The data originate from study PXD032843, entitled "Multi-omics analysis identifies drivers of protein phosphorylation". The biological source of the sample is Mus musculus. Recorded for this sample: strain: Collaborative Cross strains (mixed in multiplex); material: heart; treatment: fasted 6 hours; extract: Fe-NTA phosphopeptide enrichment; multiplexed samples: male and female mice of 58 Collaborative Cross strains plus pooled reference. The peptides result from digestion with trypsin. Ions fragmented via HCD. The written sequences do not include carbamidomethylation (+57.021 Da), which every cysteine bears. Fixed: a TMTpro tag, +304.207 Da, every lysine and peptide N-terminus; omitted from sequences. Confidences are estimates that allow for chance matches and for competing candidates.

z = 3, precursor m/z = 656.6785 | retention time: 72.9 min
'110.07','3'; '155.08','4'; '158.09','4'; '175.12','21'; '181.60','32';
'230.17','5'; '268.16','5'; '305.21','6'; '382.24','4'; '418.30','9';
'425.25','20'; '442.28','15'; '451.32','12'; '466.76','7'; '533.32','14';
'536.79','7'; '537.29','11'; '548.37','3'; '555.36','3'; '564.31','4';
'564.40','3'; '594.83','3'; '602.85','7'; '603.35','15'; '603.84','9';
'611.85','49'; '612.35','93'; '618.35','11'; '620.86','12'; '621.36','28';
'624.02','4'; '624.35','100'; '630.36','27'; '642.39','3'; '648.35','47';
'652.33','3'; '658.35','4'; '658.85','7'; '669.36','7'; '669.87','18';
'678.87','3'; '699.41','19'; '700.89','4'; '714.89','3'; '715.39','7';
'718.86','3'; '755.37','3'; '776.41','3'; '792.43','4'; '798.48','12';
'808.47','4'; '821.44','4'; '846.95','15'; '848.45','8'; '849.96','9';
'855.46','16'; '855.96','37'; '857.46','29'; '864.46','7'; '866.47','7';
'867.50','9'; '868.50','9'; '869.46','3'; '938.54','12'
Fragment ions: y1 +R 175.12 | y4 +PGL 442.28 | y5 +L 555.36 | y6 +S 642.39 | y7 +G 699.41 | y8 +V 798.48 | b1 +L 418.30 | b2 +D 533.32 | b3 +D 648.35 | b4 +Q 776.41 | b5^2 +R 466.76 | y1-17 158.09 | y4-17 425.25 | y9-98 867.50 | y10-98 938.54 | y12-98^2 611.85 | y12-17^2 652.33 | y13-98^2 669.36 | b7-98^2 536.79 | b10-98^2 658.35 | b11-98^2 714.89 | precursor-98^3 624.02 | int(LPG) 268.16 | tag ion 305.21 | y9-98 13C 868.50
Top hit: LDDQRAS[+79.9663]VGSLPGLR
Confidence in the match: near certain, 99%
Mods: phosphorylation on S7; Monoisotopic mass: 1967.0162 Da; Backbone bonds with an ion: 11 of 14; Residues the ladder does not order: A6-S7, P12-L14